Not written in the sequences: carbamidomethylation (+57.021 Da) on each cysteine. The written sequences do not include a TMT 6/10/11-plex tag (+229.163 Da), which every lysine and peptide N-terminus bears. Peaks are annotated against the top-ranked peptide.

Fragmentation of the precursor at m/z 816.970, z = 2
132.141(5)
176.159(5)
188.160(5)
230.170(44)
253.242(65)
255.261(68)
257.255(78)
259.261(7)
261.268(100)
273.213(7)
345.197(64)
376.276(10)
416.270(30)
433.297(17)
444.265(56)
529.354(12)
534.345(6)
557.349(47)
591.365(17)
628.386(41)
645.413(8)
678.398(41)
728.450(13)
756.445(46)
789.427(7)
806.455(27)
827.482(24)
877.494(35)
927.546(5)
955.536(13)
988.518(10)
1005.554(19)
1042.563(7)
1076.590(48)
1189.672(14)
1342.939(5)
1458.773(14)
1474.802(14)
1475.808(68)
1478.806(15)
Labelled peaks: 345.197 (b1), 444.265 (b2), 1076.590 (y9), 557.349 (b3), 756.445 (b5), 230.170 (intact tag), 678.398 (y5), 628.386 (b4), 877.494 (y7), 416.270 (a2), 806.455 (y6), 827.482 (b6), 1005.554 (y8), 591.365 (y4), 433.297 (y2), 1189.672 (y10), 955.536 (b7), 728.450 (a5), 529.354 (a3), 376.276 (y1), 988.518 (y8-NH3), 1042.563 (b8), 789.427 (y6-NH3), 534.345 (y3), 927.546 (a7)
Proposed peptide: DVIAQAQSGTGK
Confidence in the match: very high, 99%
Elemental formula: C64[13C]8H123N17[15N]2O23
Bond coverage: 11 of 11
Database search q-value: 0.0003
Measured neutral mass: 1631.925 Da

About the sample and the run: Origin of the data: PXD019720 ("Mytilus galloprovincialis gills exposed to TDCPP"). The biological source of the sample is Mytilus galloprovincialis. Sample details: run type: fraction series; material: gills; mixed conditions: control, solvent control (acetone) and TDCPP 10 µg/L at 7 and 28 days; extract: high pH reversed-phase peptide fraction; fraction: fraction 5. Enzymatic digestion was performed using trypsin. Spectra from LTQ Orbitrap Elite.